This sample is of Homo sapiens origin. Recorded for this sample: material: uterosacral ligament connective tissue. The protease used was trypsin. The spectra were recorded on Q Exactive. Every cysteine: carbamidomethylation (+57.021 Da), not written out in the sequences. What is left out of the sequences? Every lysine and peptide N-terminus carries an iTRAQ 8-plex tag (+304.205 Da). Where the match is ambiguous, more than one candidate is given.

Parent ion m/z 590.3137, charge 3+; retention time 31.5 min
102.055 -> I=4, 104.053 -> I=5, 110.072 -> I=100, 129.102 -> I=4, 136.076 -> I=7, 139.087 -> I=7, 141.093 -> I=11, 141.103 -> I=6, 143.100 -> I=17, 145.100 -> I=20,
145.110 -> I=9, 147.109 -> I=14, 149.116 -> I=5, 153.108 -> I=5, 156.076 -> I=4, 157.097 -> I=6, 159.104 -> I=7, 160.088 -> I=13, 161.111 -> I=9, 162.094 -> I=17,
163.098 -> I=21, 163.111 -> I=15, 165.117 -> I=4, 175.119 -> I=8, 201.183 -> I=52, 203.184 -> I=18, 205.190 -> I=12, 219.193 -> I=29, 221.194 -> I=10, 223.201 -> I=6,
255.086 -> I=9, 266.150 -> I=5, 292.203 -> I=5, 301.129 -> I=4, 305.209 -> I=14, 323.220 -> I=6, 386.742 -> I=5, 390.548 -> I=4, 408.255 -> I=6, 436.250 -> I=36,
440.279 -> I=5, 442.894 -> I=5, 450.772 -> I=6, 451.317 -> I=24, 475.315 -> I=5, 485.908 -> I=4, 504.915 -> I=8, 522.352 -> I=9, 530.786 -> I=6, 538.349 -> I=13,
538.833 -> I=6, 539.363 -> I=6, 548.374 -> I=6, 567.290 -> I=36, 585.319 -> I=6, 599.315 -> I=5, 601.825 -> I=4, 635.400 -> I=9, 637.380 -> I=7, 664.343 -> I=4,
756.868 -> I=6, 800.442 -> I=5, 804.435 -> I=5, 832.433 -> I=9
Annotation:
mz,ion
451.317,y1 +K
522.352,y2 +A
637.380,y3 +D
800.442,y4 +Y
601.825,y8²⁺
436.250,b1 +M
567.290,b2 +M
664.343,b3 +P
832.433,b5 +PA
408.255,a1
804.435,a5
266.150,int(PPA)
104.053,M immonium
110.072,H immonium
136.076,Y immonium
305.209,tag ion
Putative peptide: MMPPAHYDAK
Match probability: 99%
Chemical formula: C65[13C]14H125N19[15N]2O20S2
Theoretical neutral mass: 1767.9262 Da
Precursor error: -3.9 ppm
Protein match: Annexin A6 (ANXA6, P08133)
Location: 433-442